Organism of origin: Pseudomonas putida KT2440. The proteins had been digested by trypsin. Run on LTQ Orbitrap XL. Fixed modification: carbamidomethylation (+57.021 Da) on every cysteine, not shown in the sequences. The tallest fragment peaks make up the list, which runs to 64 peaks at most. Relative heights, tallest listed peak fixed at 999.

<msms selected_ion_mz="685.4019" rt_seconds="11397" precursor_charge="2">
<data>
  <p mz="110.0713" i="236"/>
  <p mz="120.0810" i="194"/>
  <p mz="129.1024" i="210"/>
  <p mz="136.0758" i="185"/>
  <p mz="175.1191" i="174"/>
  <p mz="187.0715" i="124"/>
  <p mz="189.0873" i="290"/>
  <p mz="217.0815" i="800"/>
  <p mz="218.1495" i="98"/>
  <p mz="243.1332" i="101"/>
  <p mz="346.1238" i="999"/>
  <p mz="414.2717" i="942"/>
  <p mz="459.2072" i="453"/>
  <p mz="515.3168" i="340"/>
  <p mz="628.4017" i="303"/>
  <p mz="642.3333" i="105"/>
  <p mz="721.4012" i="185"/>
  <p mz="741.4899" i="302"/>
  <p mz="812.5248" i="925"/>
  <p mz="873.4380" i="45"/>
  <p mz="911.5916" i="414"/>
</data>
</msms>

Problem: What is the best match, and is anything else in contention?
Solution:
  SEELVALLTPVAK 99%

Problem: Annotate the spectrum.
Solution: 218.1495 -> y2, 414.2717 -> y4, 515.3168 -> y5, 628.4017 -> y6, 741.4899 -> y7, 812.5248 -> y8, 911.5916 -> y9, 217.0815 -> b2, 346.1238 -> b3, 459.2072 -> b4, 129.1024 -> y1-H2O, 189.0873 -> a2, 243.1332 -> int. EL

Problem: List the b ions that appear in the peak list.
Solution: b2, b3 and b4.

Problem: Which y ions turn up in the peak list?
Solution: y2, y4, y5, y6, y7, y8 and y9.